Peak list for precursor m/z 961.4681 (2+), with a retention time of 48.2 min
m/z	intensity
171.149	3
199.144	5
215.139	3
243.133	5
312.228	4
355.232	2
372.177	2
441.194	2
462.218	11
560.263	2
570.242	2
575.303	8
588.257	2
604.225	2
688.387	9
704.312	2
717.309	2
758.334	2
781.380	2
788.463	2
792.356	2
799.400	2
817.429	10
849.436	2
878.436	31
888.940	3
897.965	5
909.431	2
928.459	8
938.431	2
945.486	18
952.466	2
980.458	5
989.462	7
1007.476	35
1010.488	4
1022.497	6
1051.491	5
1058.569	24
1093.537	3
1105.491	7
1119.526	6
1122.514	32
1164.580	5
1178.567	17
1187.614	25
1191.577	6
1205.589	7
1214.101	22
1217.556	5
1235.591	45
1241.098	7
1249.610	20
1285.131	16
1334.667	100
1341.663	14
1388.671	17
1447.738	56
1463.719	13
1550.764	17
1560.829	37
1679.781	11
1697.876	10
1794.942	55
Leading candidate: LEESEFELQELLGEEK
Estimated confidence: 99%
Other possibilities: none
Theoretical neutral mass: 1920.9204 Da | Explained intensity: 20% | Bonds covered: 10 of 15 | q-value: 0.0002 | From protein: ADP-ribosylation factor-like protein 3 (PPAR00522_LOCUS6771, A0A7S0YB38) | Residues: 99-114 | Precursor neutral mass: 1920.922 Da
Fragment ions:
| m/z | ion |
|---|---|
| 462.218 | y4 |
| 575.303 | y5 |
| 688.387 | y6 |
| 817.429 | y7 |
| 945.486 | y8 |
| 1058.569 | y9 |
| 1187.614 | y10 |
| 1463.719 | y12 |
| 1550.764 | y13 |
| 243.133 | b2 |
| 372.177 | b3 |
| 928.459 | y8-NH3 |
| 441.194 | b4-H2O |
| 570.242 | b5-H2O |
| 717.309 | b6-H2O |
| 215.139 | a2 |
| 952.466 | p-H2O++ |

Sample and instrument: Taxon: Polytomella sp. SAG 198.80. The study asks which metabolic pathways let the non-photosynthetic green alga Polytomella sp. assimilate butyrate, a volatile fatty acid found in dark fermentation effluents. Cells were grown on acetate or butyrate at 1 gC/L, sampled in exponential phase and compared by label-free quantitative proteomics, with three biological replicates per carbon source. Sample conditions: strain: SAG 198.80; material: cells; medium: HAP medium with acetate (1 gC/L); time: exponential growth phase. Proteins were digested with trypsin. The experiment used Q Exactive HF as its mass spectrometer.